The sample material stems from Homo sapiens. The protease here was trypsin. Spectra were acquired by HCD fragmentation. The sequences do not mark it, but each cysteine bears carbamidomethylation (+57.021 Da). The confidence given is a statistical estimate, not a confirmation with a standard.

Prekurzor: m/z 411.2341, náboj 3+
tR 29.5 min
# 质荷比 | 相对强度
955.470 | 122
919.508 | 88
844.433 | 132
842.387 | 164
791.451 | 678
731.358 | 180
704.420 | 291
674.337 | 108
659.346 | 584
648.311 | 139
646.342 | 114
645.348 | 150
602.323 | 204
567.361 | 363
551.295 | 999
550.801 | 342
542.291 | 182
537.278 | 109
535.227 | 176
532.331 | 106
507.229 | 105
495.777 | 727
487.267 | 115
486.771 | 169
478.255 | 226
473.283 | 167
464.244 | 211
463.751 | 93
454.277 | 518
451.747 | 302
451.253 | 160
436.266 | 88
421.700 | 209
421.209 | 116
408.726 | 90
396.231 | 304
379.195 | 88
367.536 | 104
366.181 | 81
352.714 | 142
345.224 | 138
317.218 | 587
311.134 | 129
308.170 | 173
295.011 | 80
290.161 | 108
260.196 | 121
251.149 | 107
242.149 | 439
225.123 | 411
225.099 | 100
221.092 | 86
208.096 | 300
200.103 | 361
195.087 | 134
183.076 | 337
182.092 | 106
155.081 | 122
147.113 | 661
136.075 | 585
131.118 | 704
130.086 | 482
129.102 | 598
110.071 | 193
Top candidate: LQAQSHLHGIK - confident, 99%
Mods: none; Chemical formula: C54H90N18O15; Calculated mass: 1230.6833 Da; Error: -2.3 ppm; Share of listed intensity explained: 61%; Protein's organism: Homo sapiens
Identified fragments: y1 at 147.113; y2 at 260.196; y3 at 317.218; y4 at 454.277; y5 at 567.361; y6 at 704.420; y6 2+ at 352.714; y7 at 791.451; y7 2+ at 396.231; y8 at 919.508; y9 2+ at 495.777; b2 at 242.149; y1-H2O at 129.102; y1-NH3 at 130.086; y4-H2O at 436.266; y8-H2O 2+ at 451.253; y8-NH3 2+ at 451.747; y9-H2O 2+ at 486.771; y9-NH3 2+ at 487.267; y10-H2O 2+ at 550.801; y10-NH3 2+ at 551.295; b2-NH3 at 225.123; b6-NH3 at 648.311; b9-NH3 at 955.470; internal HG at 195.087; internal QA at 200.103; internal SH at 225.099; internal HL at 251.149; internal LHG at 308.170; imm. H at 110.071